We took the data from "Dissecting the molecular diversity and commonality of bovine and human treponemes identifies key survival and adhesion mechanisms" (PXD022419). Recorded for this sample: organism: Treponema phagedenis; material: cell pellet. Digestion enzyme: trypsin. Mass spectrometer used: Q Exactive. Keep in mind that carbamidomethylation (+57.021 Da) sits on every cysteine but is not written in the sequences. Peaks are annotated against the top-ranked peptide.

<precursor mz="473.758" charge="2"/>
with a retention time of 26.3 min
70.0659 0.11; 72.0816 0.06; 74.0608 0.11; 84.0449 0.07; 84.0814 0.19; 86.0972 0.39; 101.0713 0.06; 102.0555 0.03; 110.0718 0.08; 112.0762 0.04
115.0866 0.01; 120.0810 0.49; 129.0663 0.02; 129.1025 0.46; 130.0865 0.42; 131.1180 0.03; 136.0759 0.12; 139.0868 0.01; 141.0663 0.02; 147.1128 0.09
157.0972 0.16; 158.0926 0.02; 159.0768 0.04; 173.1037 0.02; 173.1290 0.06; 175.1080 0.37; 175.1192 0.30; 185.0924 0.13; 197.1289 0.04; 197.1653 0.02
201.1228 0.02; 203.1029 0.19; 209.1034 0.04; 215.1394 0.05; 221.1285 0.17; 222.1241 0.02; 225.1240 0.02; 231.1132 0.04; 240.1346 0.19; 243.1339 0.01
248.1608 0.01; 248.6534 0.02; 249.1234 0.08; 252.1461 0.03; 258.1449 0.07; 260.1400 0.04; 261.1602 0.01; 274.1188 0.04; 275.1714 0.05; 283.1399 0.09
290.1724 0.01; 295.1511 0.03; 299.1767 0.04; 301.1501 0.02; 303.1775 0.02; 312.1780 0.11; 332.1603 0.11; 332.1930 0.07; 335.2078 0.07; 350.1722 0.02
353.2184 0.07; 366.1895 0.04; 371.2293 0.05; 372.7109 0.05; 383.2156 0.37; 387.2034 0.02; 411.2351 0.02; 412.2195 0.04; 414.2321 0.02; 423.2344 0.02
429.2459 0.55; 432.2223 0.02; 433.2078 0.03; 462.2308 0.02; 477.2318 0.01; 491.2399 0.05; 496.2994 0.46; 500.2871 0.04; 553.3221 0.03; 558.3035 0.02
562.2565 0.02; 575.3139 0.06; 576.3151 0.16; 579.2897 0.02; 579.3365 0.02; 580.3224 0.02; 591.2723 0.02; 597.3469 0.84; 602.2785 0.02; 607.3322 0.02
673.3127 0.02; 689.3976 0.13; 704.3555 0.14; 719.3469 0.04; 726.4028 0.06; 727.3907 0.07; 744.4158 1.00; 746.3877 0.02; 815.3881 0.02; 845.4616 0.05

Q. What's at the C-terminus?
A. The residue is arginine (R).

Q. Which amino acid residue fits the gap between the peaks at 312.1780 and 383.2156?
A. Gap of 71.0376 observed, consistent with residue mass 71.0371 for alanine (A).

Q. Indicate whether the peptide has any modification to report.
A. No modification to report.

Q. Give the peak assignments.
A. y1 = 175.1192 | y2 = 312.1780 | y3 = 383.2156 | y4 = 496.2994 | y4^2+ = 248.6534 | y5 = 597.3469 | y5^2+ = 299.1767 | y6 = 744.4158 | y6^2+ = 372.7109 | y7 = 845.4616 | y7^2+ = 423.2344 | b2 = 203.1029 | b3 = 350.1722 | y1-17 = 158.0926 | y2-17 = 295.1511 | y3-17 = 366.1895 | y5-18 = 579.3365 | y5-17 = 580.3224 | y5-18^2+ = 290.1724 | y6-18 = 726.4028 | y6-17 = 727.3907 | y7-18^2+ = 414.2321 | b2-18 = 185.0924 | b3-18 = 332.1603 | b4-18 = 433.2078 | a1 = 74.0608 | a2 = 175.1080 | TI-18 internal = 197.1289 | AH internal = 209.1034 | TI internal = 215.1394 | TF-28 internal = 221.1285 | TF-18 internal = 231.1132 | TF internal = 249.1234 | immonium L/I = 86.0972 | immonium H = 110.0718 | immonium F = 120.0810

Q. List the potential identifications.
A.
  TTFTIAHR (99%)

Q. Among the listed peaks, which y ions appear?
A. y1, y2, y3, y4, y5, y6 and y7.

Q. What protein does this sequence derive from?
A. Uncharacterized ABC transporter ATP-binding protein YwjA (ywjA, A0A0B7GYR9, Treponema phagedenis), residues 536 to 543; number of other genes with the same peptide: 1.

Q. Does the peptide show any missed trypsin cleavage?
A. Count: 0.

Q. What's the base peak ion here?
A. The peak at m/z 744.4158 is y6: the last 6 residues (FTIAHR), charge 1+.